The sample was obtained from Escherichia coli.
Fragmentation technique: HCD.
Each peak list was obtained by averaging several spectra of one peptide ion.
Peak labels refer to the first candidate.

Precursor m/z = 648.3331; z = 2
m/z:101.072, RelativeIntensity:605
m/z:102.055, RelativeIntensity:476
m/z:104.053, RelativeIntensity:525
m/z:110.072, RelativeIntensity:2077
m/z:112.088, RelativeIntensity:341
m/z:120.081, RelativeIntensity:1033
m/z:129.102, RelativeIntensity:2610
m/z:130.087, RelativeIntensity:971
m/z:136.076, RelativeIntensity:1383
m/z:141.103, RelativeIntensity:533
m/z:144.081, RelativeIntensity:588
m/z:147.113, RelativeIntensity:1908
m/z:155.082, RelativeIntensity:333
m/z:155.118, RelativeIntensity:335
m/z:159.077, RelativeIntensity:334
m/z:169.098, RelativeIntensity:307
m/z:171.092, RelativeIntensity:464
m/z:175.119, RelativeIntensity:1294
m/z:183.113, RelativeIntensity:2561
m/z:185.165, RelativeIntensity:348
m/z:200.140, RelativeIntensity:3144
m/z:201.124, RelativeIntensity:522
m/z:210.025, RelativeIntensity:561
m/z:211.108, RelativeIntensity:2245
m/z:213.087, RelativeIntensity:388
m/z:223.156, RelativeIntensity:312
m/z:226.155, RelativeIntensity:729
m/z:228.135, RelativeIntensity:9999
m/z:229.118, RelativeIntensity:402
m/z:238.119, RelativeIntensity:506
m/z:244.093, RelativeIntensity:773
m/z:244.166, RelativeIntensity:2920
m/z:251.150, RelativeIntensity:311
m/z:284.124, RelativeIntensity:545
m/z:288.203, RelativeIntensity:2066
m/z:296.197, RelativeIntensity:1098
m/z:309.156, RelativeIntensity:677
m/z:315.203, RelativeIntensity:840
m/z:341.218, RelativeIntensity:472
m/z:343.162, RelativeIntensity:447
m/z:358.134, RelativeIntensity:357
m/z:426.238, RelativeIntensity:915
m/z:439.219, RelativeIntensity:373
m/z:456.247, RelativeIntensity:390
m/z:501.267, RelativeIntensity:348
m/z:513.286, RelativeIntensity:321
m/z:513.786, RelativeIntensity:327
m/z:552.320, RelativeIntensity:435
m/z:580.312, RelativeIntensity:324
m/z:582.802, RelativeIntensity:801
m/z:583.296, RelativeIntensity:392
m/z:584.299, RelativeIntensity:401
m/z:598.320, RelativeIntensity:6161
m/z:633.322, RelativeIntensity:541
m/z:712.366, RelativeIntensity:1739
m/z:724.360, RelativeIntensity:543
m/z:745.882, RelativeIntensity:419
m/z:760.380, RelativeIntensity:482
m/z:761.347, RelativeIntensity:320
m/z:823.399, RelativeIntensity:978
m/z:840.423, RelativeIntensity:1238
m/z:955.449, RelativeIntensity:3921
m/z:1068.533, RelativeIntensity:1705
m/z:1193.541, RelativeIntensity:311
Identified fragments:
- y1 +K, 147.113
- y2 +P, 244.166
- y3 +A, 315.203
- y5 +GT[+27.9949], 501.267
- y6 +P, 598.320
- y7 +N, 712.366
- y8 +Q, 840.423
- y9 +D, 955.449
- y10 +I, 1068.533
- b2 +LN, 228.135
- b3 +I, 341.218
- b4 +D, 456.247
- b5 +Q, 584.299
- y1-H2O, 129.102
- y1-NH3, 130.087
- y2-H2O, 226.155
- y4-H2O, 426.238
- y6-H2O, 580.312
- y8-NH3, 823.399
- b2-NH3, 211.108
- b4-NH3, 439.219
- a2, 200.140
- internal AP-CO, 141.103
- internal PG, 155.082
- internal AP, 169.098
- internal ID-CO, 201.124
- internal ID, 229.118
- internal DQ, 244.093
- internal PGT[+27.9949], 284.124
- internal NID, 343.162
- internal DQN, 358.134
- Imm-Q, 101.072
Sequence: LNIDQNPGT[+27.9949]APK (prob. 0.99)
Mods: formylation on T9; Chemical formula: C55H90N16O20; Monoisotopic mass: 1294.6517 Da; Matched intensity: 69%; Bonds covered: 9 of 11; Protein match: Thioredoxin 1 (trxA, P0AA25); Location: 59-70; Taxon: Escherichia coli